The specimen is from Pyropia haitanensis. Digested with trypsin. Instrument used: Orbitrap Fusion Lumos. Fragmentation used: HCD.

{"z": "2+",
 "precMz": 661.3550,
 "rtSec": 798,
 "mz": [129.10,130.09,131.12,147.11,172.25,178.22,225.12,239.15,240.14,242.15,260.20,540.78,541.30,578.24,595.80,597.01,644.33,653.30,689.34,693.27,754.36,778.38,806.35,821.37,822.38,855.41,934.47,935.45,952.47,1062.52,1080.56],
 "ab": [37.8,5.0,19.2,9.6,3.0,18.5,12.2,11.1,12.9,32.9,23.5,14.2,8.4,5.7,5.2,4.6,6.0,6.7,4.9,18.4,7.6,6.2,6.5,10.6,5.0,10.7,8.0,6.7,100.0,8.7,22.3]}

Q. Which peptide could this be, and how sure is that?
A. LQKPTTYDDIK
Match confidence: near certain
Alternatives: none close

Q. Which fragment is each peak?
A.
- 952.47: y_8
- 129.10: y_1-18
- 242.15: b_2
- 260.20: y_2
- 1080.56: y_9
- 693.27: internal PTTYDD
- 540.78: y_9^2
- 225.12: b_2-17
- 855.41: y_7
- 147.11: y_1
- 754.36: y_6
- 595.80: y_10-18^2
- 130.09: y_1-17

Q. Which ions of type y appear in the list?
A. y1, y2, y6, y7, y8 and y9.

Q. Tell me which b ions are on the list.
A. b2.

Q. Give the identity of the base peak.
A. The ion y_8 gives the peak at m/z 952.47; it corresponds to the last 8 residues (PTTYDDIK), charge 1+.